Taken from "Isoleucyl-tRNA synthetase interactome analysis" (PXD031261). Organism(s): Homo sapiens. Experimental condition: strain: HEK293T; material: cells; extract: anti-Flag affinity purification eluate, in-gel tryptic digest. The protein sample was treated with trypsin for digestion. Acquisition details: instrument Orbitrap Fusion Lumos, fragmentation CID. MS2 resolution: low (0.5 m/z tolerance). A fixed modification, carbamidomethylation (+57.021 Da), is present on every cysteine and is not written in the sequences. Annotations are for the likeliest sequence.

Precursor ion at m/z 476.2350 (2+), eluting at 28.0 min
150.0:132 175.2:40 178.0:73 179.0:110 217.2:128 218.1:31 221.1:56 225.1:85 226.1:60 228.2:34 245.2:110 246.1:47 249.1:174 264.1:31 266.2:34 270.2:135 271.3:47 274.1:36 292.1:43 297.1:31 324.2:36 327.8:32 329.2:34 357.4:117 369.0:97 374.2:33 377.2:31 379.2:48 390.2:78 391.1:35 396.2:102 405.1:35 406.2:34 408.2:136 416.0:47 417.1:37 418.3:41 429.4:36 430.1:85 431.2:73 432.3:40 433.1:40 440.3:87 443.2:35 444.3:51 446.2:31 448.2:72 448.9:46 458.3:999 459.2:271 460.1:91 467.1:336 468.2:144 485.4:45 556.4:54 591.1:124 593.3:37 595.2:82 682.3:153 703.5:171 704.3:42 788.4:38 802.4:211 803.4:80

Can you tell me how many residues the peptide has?
Peptide length = 9 residues.

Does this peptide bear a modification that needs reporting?
Yes. What should be reported: oxidation on M7.

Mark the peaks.
150.0: y1 +M
249.1: y2 +V
396.2: y3 +M[+15.9949]
595.2: y5 +QA
682.3: y6 +S
270.2: b3 +GVL
485.4: b5 +SQ
556.4: b6 +A
703.5: b7 +M[+15.9949]
802.4: b8 +V
329.2: a4
704.3: b7 isotope
803.4: b8 isotope

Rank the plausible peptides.
GVLSQAM[+15.9949]VM
Conf.: very high

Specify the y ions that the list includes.
y1, y2, y3, y5 and y6.

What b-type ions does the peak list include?
b3, b5, b6, b7 and b8.

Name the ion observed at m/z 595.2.
m/z 595.2, ion y5, the last 5 residues (QAMVM), charge 1+.

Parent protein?
Aminoacyl tRNA synthase complex-interacting multifunctional protein 1 (AIMP1, Q12904), residues 220 to 228.